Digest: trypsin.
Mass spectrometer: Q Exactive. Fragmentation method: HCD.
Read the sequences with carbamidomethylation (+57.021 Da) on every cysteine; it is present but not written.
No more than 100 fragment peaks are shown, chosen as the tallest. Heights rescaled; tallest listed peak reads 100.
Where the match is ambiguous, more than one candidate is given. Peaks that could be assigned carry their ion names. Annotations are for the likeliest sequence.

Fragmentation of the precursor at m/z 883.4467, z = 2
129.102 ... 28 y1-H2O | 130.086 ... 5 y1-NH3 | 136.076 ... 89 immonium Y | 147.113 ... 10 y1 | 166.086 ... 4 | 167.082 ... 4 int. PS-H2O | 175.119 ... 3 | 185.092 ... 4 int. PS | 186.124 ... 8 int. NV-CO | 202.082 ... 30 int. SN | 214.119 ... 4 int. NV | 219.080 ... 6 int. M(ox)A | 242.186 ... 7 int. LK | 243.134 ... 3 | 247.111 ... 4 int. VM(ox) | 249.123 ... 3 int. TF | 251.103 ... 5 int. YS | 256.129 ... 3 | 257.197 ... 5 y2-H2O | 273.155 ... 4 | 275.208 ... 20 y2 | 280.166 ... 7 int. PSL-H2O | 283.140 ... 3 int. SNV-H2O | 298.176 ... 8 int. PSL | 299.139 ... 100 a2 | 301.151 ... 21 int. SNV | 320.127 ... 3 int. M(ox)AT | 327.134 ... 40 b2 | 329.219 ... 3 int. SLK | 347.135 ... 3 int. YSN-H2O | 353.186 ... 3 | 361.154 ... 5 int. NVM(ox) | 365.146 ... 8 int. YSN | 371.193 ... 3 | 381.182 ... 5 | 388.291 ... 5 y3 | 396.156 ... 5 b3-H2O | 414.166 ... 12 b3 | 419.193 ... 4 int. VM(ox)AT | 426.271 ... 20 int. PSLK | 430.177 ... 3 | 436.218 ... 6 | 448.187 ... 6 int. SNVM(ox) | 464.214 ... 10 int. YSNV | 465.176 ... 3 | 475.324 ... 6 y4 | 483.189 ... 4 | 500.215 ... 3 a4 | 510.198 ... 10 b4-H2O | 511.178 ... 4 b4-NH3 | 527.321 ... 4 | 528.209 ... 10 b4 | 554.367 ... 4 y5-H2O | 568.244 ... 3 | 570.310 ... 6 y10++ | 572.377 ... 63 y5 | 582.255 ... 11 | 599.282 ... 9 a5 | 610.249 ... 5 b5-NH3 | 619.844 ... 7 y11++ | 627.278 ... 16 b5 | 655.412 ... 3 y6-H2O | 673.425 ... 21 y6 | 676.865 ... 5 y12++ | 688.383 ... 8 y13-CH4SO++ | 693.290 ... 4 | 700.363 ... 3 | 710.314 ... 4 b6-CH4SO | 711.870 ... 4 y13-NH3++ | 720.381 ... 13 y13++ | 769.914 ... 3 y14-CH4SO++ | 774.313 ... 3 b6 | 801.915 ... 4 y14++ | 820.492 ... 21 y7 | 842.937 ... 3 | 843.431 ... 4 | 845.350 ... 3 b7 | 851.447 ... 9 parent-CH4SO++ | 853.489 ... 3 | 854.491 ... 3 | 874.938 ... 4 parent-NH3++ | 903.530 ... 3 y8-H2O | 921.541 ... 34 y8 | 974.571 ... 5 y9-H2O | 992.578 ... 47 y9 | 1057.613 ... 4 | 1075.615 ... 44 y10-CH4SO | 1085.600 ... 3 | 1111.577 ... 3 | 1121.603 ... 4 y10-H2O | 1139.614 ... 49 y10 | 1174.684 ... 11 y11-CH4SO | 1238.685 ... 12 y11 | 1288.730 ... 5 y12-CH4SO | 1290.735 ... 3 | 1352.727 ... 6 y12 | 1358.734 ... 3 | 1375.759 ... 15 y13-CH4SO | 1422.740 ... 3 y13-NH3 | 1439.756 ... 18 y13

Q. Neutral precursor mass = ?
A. Result 1764.879 Da; calc: (m/z − 1.00728) × 2.

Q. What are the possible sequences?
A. YYSNVM(ox)ATFTPSLKK
P(correct): 99%

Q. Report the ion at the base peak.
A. m/z 299.139 corresponds to a2, i.e. the first 2 residues (YY), charge 1+, minus CO.

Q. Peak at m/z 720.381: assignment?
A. Ion: y13++. m/z: 720.381. Corresponds to the last 13 residues (SNVMATFTPSLKK), charge 2+.

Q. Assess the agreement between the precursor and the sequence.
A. The calculated value is m/z 883.4451, and the resulting error is +1.8 ppm.